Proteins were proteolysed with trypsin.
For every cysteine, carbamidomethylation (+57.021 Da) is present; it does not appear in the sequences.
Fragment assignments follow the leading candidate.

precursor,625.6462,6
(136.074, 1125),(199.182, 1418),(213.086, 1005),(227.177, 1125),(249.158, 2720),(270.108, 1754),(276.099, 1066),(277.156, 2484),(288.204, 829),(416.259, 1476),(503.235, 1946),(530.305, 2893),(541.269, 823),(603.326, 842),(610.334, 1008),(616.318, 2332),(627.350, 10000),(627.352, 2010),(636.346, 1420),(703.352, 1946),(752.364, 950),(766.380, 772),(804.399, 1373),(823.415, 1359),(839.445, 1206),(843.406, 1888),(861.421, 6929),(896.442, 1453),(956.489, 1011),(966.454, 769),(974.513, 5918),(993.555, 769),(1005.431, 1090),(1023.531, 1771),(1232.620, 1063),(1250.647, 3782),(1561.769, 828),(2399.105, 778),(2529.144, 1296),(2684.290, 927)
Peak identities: 288.204 (y2) | 416.259 (y3) | 530.305 (y4) | 627.352 (y5) | 839.445 (y7) | 896.442 (y8) | 227.177 (b2) | 1561.769 (b28++) | 610.334 (y5-NH3) | 199.182 (a2)
Suggested sequence: ILPSVSHKPFESIDQGHVTHNWDEVGPDPNQLR - tentative, 60%
Observed mass: 3747.834 Da